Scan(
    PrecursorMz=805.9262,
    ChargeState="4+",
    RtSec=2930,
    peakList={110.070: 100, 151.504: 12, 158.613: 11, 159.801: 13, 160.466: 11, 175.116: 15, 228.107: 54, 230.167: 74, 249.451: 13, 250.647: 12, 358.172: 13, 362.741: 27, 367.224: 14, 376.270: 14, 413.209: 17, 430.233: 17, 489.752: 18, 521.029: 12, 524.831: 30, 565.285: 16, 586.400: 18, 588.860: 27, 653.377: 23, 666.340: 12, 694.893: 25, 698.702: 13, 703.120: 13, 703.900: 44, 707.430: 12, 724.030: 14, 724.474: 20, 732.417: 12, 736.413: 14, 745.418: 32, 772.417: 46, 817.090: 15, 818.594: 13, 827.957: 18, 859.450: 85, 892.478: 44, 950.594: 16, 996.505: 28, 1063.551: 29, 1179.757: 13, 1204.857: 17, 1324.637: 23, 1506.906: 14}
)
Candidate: [TMT6plex]-HK[TMT6plex]PGAVQETTFELGGDVHSGTALPASR
Est. probability: 99%
PTMs: a TMT 6/10/11-plex tag on the N-terminus and a TMT 6/10/11-plex tag on K2; Elemental formula: C135[13C]8H228N38[15N]2O44; Explained intensity: 68%; Cleavages seen: 15 of 26; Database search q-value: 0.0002; Species: Mus musculus; Precursor neutral mass: 3219.676 Da; Residues the ladder does not order: P3-V6, T10-F11, G14-D16, G20-L23, P24-S26
Peak assignments: 110.070 [H immonium], 175.116 [y1], 230.167 [tag ion], 362.741 [b2 2+], 367.224 [b1], 413.209 [y4-NH3], 430.233 [y4], 489.752 [y10-H2O 2+], 524.831 [b6 2+], 588.860 [b7 2+], 653.377 [b8 2+], 694.893 [b9-H2O 2+], 703.900 [b9 2+], 724.474 [b2], 745.418 [b10-H2O 2+], 772.417 [y8], 817.090 [b19 3+], 827.957 [b11 2+], 859.450 [y9], 892.478 [b12 2+], 996.505 [y10], 1063.551 [b16 2+], 1324.637 [y14]

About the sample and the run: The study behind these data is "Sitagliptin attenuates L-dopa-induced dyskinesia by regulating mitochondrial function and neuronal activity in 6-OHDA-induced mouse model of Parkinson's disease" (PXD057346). Sample species: Mus musculus. Recorded for this sample: run type: fraction series; material: striatum; mixed conditions: vehicle + L-dopa and sitagliptin + L-dopa; fraction: fraction 09. Peptides were produced with trypsin as the protease. The fragmentation method was HCD, and the measurements were made on Orbitrap Exploris 240.